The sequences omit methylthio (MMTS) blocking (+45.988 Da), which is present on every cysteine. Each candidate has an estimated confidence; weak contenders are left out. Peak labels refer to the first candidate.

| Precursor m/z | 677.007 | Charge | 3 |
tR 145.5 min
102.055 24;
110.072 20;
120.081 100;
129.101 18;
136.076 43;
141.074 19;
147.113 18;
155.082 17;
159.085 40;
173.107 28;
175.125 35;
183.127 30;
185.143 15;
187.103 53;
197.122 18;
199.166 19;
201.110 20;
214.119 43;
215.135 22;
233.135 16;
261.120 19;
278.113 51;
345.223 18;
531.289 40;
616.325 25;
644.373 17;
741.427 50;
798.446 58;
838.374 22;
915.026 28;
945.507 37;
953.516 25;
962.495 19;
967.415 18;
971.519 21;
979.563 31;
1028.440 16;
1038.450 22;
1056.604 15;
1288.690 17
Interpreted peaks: {"147.113": "y1", "616.325": "y4", "953.516": "y7", "129.101": "y1-H2O", "102.055": "immonium E", "110.072": "immonium H", "136.076": "immonium Y"}
Peptide candidates:
- GEEYLILEESHLPWWK - 60%
Observed mass: 2027.999 Da

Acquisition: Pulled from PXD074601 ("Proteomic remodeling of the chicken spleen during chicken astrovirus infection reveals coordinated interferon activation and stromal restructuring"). Sample source (organism): Gallus gallus. The sample: strain: specific-pathogen-free White Leghorn; material: spleen; time: 4 days post-infection. Proteins were cut into peptides with trypsin. The mass spectrometer was Q Exactive.